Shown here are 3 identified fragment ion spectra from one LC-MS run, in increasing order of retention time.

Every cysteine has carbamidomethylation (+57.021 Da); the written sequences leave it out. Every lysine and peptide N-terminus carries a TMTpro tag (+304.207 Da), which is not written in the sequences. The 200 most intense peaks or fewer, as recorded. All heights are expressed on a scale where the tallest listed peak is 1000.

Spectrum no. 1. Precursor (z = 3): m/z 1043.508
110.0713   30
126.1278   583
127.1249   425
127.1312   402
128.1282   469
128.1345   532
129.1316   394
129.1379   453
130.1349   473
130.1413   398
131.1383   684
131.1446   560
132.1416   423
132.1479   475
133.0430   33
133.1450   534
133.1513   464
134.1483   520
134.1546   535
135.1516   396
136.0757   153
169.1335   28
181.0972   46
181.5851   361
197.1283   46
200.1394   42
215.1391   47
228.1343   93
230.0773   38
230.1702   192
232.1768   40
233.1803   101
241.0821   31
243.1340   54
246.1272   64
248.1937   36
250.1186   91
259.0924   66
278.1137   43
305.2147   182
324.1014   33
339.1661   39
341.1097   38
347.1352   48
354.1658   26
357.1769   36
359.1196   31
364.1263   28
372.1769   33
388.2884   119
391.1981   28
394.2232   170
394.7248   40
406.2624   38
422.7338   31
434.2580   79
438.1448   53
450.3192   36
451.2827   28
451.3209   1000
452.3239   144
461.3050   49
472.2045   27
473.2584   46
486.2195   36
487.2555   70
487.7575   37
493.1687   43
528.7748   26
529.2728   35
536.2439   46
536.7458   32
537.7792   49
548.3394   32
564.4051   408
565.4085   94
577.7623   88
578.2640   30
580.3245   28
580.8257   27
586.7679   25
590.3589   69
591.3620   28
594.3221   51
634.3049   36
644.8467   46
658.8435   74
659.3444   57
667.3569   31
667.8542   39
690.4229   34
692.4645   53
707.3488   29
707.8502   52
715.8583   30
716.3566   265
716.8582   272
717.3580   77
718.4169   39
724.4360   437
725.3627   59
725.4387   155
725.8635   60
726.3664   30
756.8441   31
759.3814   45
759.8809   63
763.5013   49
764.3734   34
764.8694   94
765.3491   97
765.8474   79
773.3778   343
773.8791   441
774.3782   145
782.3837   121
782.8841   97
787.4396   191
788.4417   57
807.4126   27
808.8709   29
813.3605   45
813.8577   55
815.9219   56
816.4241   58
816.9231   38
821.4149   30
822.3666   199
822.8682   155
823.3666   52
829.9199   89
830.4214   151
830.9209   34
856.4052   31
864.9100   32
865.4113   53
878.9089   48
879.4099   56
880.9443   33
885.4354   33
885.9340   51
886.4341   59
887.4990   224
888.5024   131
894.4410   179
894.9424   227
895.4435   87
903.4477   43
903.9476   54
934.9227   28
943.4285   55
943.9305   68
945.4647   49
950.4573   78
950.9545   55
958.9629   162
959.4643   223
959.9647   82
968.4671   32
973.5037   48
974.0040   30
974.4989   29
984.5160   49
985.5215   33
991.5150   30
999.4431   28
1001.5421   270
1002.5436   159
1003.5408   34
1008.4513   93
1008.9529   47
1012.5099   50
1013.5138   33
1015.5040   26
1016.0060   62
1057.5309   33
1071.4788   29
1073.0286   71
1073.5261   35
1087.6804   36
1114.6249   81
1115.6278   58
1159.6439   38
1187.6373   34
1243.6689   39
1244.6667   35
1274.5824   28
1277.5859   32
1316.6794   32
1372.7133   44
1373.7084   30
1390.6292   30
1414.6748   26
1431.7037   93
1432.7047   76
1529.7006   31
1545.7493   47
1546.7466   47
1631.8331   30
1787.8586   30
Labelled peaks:
y1 +K: 451.3209
y2 +I: 564.4051
y3 +C: 724.4360
y4 +Y: 887.4990
y5 +N: 1001.5421
y6 +I: 1114.6249
y7 +E: 1243.6689
y8 +E: 1372.7133
b1 +E: 434.2580
b2 +R: 590.3589
b3 +Q: 718.4169
b6 +S[Phospho]GE: 1071.4788
b6++: 536.2439
b7++ +T: 586.7679
b10++ +LED: 765.3491
b11++ +N: 822.3666
b12++ +I: 878.9089
b13++ +E: 943.4285
y5-NH3: 984.5160
b4-H3PO4: 787.4396
b4-H3PO4++: 394.2232
b5-H3PO4++: 422.7338
b6-H3PO4: 973.5037
b6-H3PO4++: 487.2555
b7-H3PO4++: 537.7792
b7-H2O++: 577.7623
b8-H3PO4: 1187.6373
b8-H3PO4++: 594.3221
b8-H2O++: 634.3049
b9-H3PO4: 1316.6794
b9-H3PO4++: 658.8435
b10-H3PO4: 1431.7037
b10-H3PO4++: 716.3566
b11-H3PO4: 1545.7493
b11-H3PO4++: 773.3778
b11-H2O++: 813.3605
b11-NH3++: 813.8577
b12-H3PO4++: 829.9199
b13-H3PO4++: 894.4410
b13-NH3++: 934.9227
b14-H3PO4++: 958.9629
b14-NH3++: 999.4431
b15-H3PO4++: 1015.5040
a1: 406.2624
a3: 690.4229
int TL-H2O: 197.1283
int NI-CO: 200.1394
int TL: 215.1391
int NI: 228.1343
int DN: 230.0773
int EE-H2O: 241.0821
int LE: 243.1340
int NY-CO: 250.1186
int EE: 259.0924
int NY: 278.1137
int YC: 324.1014
int NIE-H2O: 339.1661
int EDN-H2O: 341.1097
int IEE-H2O: 354.1658
int NIE: 357.1769
int EDN: 359.1196
int IEE: 372.1769
int INY: 391.1981
int NYC: 438.1448
int LEDN: 472.2045
int NIEE: 486.2195
Imm-C(cam): 133.0430
Imm-Y: 136.0757
intact tag: 305.2147
tag reporter: 126.1278
tag reporter: 127.1249
tag reporter: 127.1312
tag reporter: 128.1282
tag reporter: 128.1345
tag reporter: 129.1316
tag reporter: 129.1379
tag reporter: 130.1349
tag reporter: 130.1413
tag reporter: 131.1383
tag reporter: 131.1446
tag reporter: 132.1416
tag reporter: 132.1479
tag reporter: 133.1450
tag reporter: 133.1513
tag reporter: 134.1483
tag reporter: 134.1546
tag reporter: 135.1516
b4-H3PO4++ 13C: 394.7248
y1 13C: 452.3239
b6-H3PO4++ 13C: 487.7575
b6++ 13C: 536.7458
y2 13C: 565.4085
b7-H2O++ 13C: 578.2640
b2 13C: 591.3620
b9-H3PO4++ 13C: 659.3444
b10-H3PO4++ 13C: 716.8582
b10-H3PO4++ 13C2: 717.3580
y3 13C: 725.4387
b10++ 13C: 765.8474
b11-H3PO4++ 13C: 773.8791
b11-H3PO4++ 13C2: 774.3782
b4-H3PO4 13C: 788.4417
b11++ 13C: 822.8682
b11++ 13C2: 823.3666
b12-H3PO4++ 13C: 830.4214
b12-H3PO4++ 13C2: 830.9209
b12++ 13C: 879.4099
y4 13C: 888.5024
b13-H3PO4++ 13C: 894.9424
b13-H3PO4++ 13C2: 895.4435
b13++ 13C: 943.9305
b14-H3PO4++ 13C: 959.4643
b14-H3PO4++ 13C2: 959.9647
b6-H3PO4 13C: 974.4989
y5-NH3 13C: 985.5215
y5 13C: 1002.5436
y5 13C2: 1003.5408
b15-H3PO4++ 13C: 1016.0060
y6 13C: 1115.6278
y7 13C: 1244.6667
y8 13C: 1373.7084
b10-H3PO4 13C: 1432.7047
b11-H3PO4 13C: 1546.7466
Candidate: ERQS[Phospho]GETLEDNIEEINYCIK (prob. 99%)

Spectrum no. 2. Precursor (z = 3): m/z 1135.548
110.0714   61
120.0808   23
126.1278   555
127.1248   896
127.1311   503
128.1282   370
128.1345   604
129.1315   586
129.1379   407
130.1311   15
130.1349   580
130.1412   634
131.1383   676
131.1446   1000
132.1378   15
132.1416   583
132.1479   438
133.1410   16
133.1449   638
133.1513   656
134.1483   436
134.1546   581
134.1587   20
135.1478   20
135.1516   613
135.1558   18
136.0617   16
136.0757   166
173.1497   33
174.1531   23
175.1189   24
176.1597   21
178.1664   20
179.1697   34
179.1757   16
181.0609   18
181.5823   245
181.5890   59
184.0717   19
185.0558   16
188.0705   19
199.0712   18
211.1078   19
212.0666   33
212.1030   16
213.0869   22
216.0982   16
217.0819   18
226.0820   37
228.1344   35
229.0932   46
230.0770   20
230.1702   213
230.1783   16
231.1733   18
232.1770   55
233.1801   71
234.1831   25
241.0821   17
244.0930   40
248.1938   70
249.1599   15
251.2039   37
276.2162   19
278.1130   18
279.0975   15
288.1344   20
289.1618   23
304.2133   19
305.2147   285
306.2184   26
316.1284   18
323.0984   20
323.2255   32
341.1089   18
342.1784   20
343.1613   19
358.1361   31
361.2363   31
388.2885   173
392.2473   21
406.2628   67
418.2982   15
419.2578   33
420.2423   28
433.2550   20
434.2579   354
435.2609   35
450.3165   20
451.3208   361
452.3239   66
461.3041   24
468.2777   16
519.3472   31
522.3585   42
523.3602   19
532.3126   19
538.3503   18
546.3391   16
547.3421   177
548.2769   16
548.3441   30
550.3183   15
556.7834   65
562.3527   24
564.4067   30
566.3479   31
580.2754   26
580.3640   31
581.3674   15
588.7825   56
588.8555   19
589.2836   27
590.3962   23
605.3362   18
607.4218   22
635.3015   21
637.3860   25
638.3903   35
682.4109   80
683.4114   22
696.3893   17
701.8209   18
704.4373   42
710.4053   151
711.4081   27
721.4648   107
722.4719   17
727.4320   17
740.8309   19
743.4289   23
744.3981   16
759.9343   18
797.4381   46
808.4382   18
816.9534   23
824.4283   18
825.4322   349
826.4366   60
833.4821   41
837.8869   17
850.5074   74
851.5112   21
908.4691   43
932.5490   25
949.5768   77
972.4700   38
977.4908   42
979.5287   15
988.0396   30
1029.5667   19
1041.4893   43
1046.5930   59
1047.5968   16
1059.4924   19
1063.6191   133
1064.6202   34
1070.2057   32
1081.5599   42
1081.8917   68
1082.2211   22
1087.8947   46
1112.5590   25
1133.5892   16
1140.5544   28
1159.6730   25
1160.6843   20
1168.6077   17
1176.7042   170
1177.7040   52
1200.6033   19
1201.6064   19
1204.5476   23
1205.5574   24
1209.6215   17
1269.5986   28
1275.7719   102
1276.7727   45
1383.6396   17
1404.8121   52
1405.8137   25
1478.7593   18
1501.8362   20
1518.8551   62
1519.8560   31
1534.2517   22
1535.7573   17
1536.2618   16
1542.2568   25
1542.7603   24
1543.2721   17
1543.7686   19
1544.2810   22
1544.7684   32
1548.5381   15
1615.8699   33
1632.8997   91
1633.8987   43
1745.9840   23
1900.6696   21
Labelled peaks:
y1 +K: 451.3208
y2 +R: 607.4218
y2++: 304.2133
y3 +N: 721.4648
y3++: 361.2363
y4 +E: 850.5074
y5 +V: 949.5768
y6 +N: 1063.6191
y6++: 532.3126
y7 +L: 1176.7042
y7++: 588.8555
y8 +V: 1275.7719
y8++: 638.3903
y9 +E: 1404.8121
y10 +N: 1518.8551
y10++: 759.9343
y11 +N: 1632.8997
y11++: 816.9534
y12 +L: 1745.9840
y16++: 1133.5892
b1 +E: 434.2579
b2 +L: 547.3421
b3 +Y: 710.4053
b4 +D: 825.4322
b5 +M[Oxidation]: 972.4700
y2-NH3: 590.3962
y3-NH3: 704.4373
y4-NH3: 833.4821
y5-NH3: 932.5490
y6-NH3: 1046.5930
y7-NH3: 1159.6730
y10-NH3: 1501.8362
y11-NH3: 1615.8699
y11-NH3++: 808.4382
b5-CH4SO: 908.4691
b6-H3PO4: 1041.4893
b7-H3PO4: 1204.5476
a1: 406.2628
a2: 519.3472
a3: 682.4109
a4: 797.4381
int EN-CO: 216.0982
int EN-H2O: 226.0820
int NL: 228.1344
int NN: 229.0932
int EN: 244.0930
int YD: 279.0975
int NNL: 342.1784
int NEV: 343.1613
int ENN: 358.1361
Imm-Y: 136.0757
intact tag: 305.2147
tag reporter: 126.1278
tag reporter: 127.1248
tag reporter: 127.1311
tag reporter: 128.1282
tag reporter: 128.1345
tag reporter: 129.1315
tag reporter: 129.1379
tag reporter: 130.1311
tag reporter: 130.1349
tag reporter: 130.1412
tag reporter: 131.1383
tag reporter: 131.1446
tag reporter: 132.1378
tag reporter: 132.1416
tag reporter: 132.1479
tag reporter: 133.1410
tag reporter: 133.1449
tag reporter: 133.1513
tag reporter: 134.1483
tag reporter: 134.1546
tag reporter: 134.1587
tag reporter: 135.1478
tag reporter: 135.1516
tag reporter: 135.1558
intact tag 13C: 306.2184
b1 13C: 435.2609
y1 13C: 452.3239
b2 13C: 548.3441
a3 13C: 683.4114
b3 13C: 711.4081
y3 13C: 722.4719
b4 13C: 826.4366
y4 13C: 851.5112
y6-NH3 13C: 1047.5968
y6 13C: 1064.6202
y7-NH3 13C: 1160.6843
y7 13C: 1177.7040
b7-H3PO4 13C: 1205.5574
y8 13C: 1276.7727
y9 13C: 1405.8137
y10 13C: 1519.8560
y11 13C: 1633.8987
Candidate: ELYDM[Oxidation]S[Phospho]YENNLNNEVLNVENRK (prob. 90%); else ELYDM[Oxidation]SY[Phospho]ENNLNNEVLNVENRK (prob. 10%)
The peaks do not settle the modification site.

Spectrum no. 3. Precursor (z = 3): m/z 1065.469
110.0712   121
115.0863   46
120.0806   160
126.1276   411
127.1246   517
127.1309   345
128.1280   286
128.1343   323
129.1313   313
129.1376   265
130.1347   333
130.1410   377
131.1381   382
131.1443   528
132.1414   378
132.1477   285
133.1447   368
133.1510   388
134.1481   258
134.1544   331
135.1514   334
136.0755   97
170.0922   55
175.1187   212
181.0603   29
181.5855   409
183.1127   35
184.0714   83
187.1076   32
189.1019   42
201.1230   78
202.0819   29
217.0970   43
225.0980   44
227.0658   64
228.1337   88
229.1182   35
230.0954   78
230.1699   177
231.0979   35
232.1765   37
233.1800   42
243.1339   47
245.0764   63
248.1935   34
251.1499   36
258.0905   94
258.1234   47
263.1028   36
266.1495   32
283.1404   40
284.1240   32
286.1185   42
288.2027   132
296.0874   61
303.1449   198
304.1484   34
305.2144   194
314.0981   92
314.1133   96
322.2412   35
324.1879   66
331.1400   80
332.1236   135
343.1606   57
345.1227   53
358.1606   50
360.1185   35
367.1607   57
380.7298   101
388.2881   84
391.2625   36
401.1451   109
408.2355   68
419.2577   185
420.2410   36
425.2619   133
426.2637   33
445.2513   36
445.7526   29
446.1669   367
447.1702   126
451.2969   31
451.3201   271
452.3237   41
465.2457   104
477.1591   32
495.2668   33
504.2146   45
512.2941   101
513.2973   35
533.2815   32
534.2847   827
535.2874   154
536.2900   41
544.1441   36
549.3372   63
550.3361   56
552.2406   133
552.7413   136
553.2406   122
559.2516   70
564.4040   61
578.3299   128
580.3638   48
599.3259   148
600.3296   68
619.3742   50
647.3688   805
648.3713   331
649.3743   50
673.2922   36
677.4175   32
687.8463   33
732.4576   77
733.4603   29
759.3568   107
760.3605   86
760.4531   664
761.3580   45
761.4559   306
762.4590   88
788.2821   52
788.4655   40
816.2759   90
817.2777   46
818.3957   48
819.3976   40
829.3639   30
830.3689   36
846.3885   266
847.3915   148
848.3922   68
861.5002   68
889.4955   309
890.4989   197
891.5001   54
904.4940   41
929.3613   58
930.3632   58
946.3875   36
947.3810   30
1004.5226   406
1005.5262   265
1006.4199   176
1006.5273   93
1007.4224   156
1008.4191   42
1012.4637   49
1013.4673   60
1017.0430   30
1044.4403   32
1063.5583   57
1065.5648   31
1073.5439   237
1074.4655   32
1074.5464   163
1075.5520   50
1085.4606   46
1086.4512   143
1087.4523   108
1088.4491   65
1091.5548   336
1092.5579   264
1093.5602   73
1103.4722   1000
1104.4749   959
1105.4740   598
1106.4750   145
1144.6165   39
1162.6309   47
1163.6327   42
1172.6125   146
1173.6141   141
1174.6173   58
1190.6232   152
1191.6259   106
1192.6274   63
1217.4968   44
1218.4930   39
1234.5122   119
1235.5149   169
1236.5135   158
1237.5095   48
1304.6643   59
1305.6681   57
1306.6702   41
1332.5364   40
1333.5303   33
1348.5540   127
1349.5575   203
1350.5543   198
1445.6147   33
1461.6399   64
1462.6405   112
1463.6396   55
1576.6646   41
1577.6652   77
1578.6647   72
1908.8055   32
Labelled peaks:
y1 +R: 175.1187
y2 +L: 288.2027
y3 +H: 425.2619
y4 +S: 512.2941
y5 +S: 599.3259
y6 +C: 759.3568
y7 +S: 846.3885
y8 +C: 1006.4199
y9 +P: 1103.4722
y9++: 552.2406
y10 +M: 1234.5122
y11 +N: 1348.5540
y12 +L: 1461.6399
y13 +D: 1576.6646
b1 +N: 419.2577
b2 +D: 534.2847
b3 +L: 647.3688
b4 +L: 760.4531
b5 +E: 889.4955
b6 +D: 1004.5226
b7 +S: 1091.5548
b8 +V: 1190.6232
b9 +N: 1304.6643
y3-NH3: 408.2355
y4-NH3: 495.2668
y7-NH3: 829.3639
y9-H2O: 1085.4606
y9-NH3: 1086.4512
y10-NH3: 1217.4968
b7-H2O: 1073.5439
b8-H2O: 1172.6125
a1: 391.2625
a3: 619.3742
a4: 732.4576
a5: 861.5002
a7: 1063.5583
a8: 1162.6309
int SV: 187.1076
int DL-CO: 201.1230
int SH: 225.0980
int ED-H2O: 227.0658
int LN: 228.1337
int DL: 229.1182
int PC-CO: 230.0954
int LE: 243.1339
int ED: 245.0764
int HL: 251.1499
int PC: 258.0905
int FD: 263.1028
int DLN: 343.1606
int PCS: 345.1227
int LED: 358.1606
int NS[Phospho]FD: 544.1441
Imm-H: 110.0712
Imm-F: 120.0806
intact tag: 305.2144
tag reporter: 126.1276
tag reporter: 127.1246
tag reporter: 127.1309
tag reporter: 128.1280
tag reporter: 128.1343
tag reporter: 129.1313
tag reporter: 129.1376
tag reporter: 130.1347
tag reporter: 130.1410
tag reporter: 131.1381
tag reporter: 131.1443
tag reporter: 132.1414
tag reporter: 132.1477
tag reporter: 133.1447
tag reporter: 133.1510
tag reporter: 134.1481
tag reporter: 134.1544
tag reporter: 135.1514
y3 13C: 426.2637
y4 13C: 513.2973
b2 13C: 535.2874
b2 13C2: 536.2900
y9++ 13C: 552.7413
y9++ 13C2: 553.2406
y5 13C: 600.3296
b3 13C: 648.3713
b3 13C2: 649.3743
a4 13C: 733.4603
y6 13C: 760.3605
y6 13C2: 761.3580
b4 13C: 761.4559
b4 13C2: 762.4590
y7 13C: 847.3915
y7 13C2: 848.3922
b5 13C: 890.4989
b5 13C2: 891.5001
b6 13C: 1005.5262
b6 13C2: 1006.5273
y8 13C: 1007.4224
y8 13C2: 1008.4191
b7-H2O 13C: 1074.5464
b7-H2O 13C2: 1075.5520
y9-NH3 13C: 1087.4523
y9-NH3 13C2: 1088.4491
b7 13C: 1092.5579
b7 13C2: 1093.5602
y9 13C: 1104.4749
y9 13C2: 1105.4740
y9 13C3: 1106.4750
a8 13C: 1163.6327
b8-H2O 13C: 1173.6141
b8-H2O 13C2: 1174.6173
b8 13C: 1191.6259
b8 13C2: 1192.6274
y10-NH3 13C: 1218.4930
y10 13C: 1235.5149
y10 13C2: 1236.5135
y10 13C3: 1237.5095
b9 13C: 1305.6681
b9 13C2: 1306.6702
y11 13C: 1349.5575
y11 13C2: 1350.5543
y12 13C: 1462.6405
y12 13C2: 1463.6396
y13 13C: 1577.6652
y13 13C2: 1578.6647
Candidate: NDLLEDSVNS[Phospho]FDLNMPCSCSSHLR (prob. 99%)

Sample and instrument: Origin (species): Plasmodium falciparum 3D7. Recorded for this sample: strain: 3D7; material: schizonts; treatment: compound 2 for 2 h then washout for 15 min; extract: phosphopeptides (SMOAC TiO2 and Fe-NTA), high pH reversed-phase fraction; tmt mix: PKG-GFP control, pkg T695A and pkg T695E lines (rapamycin treated), 3 biological x 2 technical replicates; fraction: 4. The digest was prepared with trypsin. Run on Orbitrap Eclipse, fragmented with HCD.